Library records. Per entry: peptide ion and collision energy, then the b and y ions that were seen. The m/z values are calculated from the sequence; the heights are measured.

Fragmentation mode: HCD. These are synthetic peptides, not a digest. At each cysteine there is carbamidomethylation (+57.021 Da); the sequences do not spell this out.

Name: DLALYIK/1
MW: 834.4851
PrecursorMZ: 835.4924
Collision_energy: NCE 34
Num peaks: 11
147.113 110 y1+
229.118 240 b2+
260.197 140 y2+
300.155 999 b3+
413.239 529 b4+
423.260 250 y3+
536.344 110 y4+
576.303 210 b5+
607.381 50 y5+
689.387 20 b6+
720.465 30 y6+

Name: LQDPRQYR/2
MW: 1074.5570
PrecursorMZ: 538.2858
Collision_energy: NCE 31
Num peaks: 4
175.119 30 y1+
242.150 20 b2+
357.177 10 b3+
360.201 999 y5++

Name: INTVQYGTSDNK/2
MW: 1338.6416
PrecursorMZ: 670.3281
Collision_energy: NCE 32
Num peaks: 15
147.113 210 y1+
228.134 899 b2+
261.156 400 y2+
329.182 659 b3+
376.183 90 y3+
428.250 80 b4+
463.215 210 y4+
564.262 130 y5+
621.284 789 y6+
784.347 999 y7+
912.406 659 y8+
1011.474 420 y9+
1079.500 130 b10+
1112.522 549 y10+
1226.565 250 y11+

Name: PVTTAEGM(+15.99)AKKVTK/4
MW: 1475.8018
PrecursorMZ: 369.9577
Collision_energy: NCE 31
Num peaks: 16
147.113 999 y1+
159.113 42 y4+++
197.128 768 b2+
248.160 368 y2+
298.176 463 b3+
337.732 53 y6++
347.229 137 y3+
399.224 736 b4+
411.249 74 y7++
439.760 841 y8++
470.261 221 b5+
475.324 200 y4+
504.281 558 y9++
539.800 200 y10++
603.419 105 y5+
674.456 221 y6+

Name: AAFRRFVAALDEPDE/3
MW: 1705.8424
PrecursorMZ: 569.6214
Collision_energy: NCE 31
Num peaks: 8
148.060 210 y1+
263.087 40 y2+
360.140 220 y3+
495.785 60 b9++
552.327 70 b10++
609.841 789 b11++
674.362 999 b12++
780.402 440 b14++

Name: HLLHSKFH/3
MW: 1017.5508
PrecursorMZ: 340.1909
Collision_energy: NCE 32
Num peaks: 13
156.077 999 y1+
251.150 829 b2+
259.640 30 y4++
294.666 20 b5++
303.145 370 y2+
328.169 160 y5++
364.234 270 b3+
384.711 20 y6++
431.240 70 y3+
432.248 30 b7++
501.293 10 b4+
518.272 140 y4+
655.331 30 y5+

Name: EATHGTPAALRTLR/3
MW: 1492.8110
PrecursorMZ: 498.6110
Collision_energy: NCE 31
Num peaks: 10
175.119 60 y1+
201.087 50 b2+
389.251 20 y3+
439.194 20 b4+
449.285 130 y8++
496.215 10 b5+
499.809 110 y9++
528.320 999 y10++
596.849 290 y11++
647.373 120 y12++

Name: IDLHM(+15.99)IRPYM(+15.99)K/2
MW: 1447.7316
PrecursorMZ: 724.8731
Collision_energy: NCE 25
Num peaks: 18
147.113 40 y1+
229.118 40 b2+
294.148 40 y2+
342.202 20 b3+
479.261 130 b4+
554.264 360 y4+
578.303 30 b9++
610.818 999 y9++
626.297 100 b5+
651.820 220 b10++
668.331 110 y10++
710.365 120 y5+
739.381 70 b6+
823.449 140 y6+
895.482 110 b7+
970.485 150 y7+
1107.544 50 y8+
1155.598 40 b9+

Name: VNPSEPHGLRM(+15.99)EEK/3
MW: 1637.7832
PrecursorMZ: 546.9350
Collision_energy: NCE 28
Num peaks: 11
147.113 10 y1+
214.119 170 b2+
276.155 10 y2+
508.253 20 y8++
556.779 100 y9++
621.301 30 y10++
664.817 70 y11++
682.325 40 b12++
713.343 999 y12++
770.365 40 y13++
1112.552 10 y9+

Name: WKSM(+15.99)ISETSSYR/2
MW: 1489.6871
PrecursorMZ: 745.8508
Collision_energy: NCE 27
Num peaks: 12
175.119 120 y1+
315.182 360 b2+
402.214 80 b3+
512.246 80 y4+
613.294 120 y5+
652.811 400 y11++
662.333 120 b5+
742.337 80 y6+
829.369 360 y7+
942.453 200 y8+
1089.488 120 y9+
1176.520 999 y10+